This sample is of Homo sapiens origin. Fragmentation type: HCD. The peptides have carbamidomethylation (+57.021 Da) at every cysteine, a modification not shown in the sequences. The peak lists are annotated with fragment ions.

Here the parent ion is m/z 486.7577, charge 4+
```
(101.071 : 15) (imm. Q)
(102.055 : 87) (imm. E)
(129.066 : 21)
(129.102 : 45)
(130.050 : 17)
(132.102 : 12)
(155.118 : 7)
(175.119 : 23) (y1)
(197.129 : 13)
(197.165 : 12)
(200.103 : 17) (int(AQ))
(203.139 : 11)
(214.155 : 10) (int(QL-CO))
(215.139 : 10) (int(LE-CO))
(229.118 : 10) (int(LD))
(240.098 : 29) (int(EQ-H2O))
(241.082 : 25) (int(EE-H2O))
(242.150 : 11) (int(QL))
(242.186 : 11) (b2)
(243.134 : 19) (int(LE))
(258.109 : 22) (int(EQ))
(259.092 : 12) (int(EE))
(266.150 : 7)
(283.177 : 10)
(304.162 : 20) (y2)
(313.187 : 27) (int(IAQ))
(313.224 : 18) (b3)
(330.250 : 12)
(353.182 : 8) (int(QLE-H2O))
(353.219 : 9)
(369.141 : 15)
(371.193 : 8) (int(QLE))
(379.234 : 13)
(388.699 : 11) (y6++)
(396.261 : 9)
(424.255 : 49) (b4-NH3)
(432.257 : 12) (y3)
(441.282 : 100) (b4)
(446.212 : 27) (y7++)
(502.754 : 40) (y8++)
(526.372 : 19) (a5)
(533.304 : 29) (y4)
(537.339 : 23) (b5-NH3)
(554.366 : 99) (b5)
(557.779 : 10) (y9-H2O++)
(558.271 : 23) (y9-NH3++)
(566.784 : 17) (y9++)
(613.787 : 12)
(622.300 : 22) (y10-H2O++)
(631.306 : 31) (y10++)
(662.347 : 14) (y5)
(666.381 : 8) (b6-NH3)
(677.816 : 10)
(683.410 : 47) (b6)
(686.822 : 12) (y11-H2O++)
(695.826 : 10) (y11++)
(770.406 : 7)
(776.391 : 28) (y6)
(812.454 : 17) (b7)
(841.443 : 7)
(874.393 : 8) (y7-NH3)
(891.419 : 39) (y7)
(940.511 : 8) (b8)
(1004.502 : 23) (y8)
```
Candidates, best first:
1. KIAQLEEQLDNETKER (confident, 99%)
Modifications: none | Chemical formula: C81H138N24O31 | Monoisotopic mass: 1942.9960 Da | Mass error: +2.9 ppm | Bonds covered: 14 of 15 | Taxon: Homo sapiens | Neutral mass: 1943.002 Da